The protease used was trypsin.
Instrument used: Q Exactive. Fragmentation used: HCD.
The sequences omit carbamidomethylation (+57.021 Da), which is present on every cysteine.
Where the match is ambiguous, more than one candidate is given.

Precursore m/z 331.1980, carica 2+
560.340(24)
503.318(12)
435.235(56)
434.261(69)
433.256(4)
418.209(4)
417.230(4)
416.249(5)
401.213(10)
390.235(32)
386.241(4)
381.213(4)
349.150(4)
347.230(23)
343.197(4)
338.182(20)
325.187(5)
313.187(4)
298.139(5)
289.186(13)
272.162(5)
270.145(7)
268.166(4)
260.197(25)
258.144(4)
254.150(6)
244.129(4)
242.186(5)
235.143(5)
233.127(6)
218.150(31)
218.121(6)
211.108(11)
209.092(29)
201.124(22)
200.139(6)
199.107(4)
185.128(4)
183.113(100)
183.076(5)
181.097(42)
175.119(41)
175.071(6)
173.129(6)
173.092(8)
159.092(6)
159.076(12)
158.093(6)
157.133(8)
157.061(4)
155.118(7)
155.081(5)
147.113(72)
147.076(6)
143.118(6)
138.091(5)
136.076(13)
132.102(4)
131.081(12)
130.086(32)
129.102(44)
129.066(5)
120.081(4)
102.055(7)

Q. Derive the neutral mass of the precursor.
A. 660.381 Da = 2 × (m/z − 1.00728).

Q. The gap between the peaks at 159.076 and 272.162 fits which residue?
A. The peaks are 113.086 apart, matching leucine or isoleucine (L/I) with residue mass 113.084.

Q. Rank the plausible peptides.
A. TGITAAK
Reliability: confident

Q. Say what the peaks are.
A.
  147.113 y1
  218.150 y2
  289.186 y3
  390.235 y4
  503.318 y5
  560.340 y6
  159.076 b2
  272.162 b3
  129.102 y1-H2O
  130.086 y1-NH3
  200.139 y2-H2O
  201.124 y2-NH3
  254.150 b3-H2O
  131.081 a2
  244.129 internal TAA
  343.197 internal GITA

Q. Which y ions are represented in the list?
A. y1, y2, y3, y4, y5 and y6.

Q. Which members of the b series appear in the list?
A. b2 and b3.

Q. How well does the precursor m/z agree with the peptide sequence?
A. Calc. m/z 331.1976, error +1.2 ppm.

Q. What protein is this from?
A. Carnitine O-palmitoyltransferase 2, mitochondrial (CPT2, P23786, Homo sapiens), residues 425 to 431.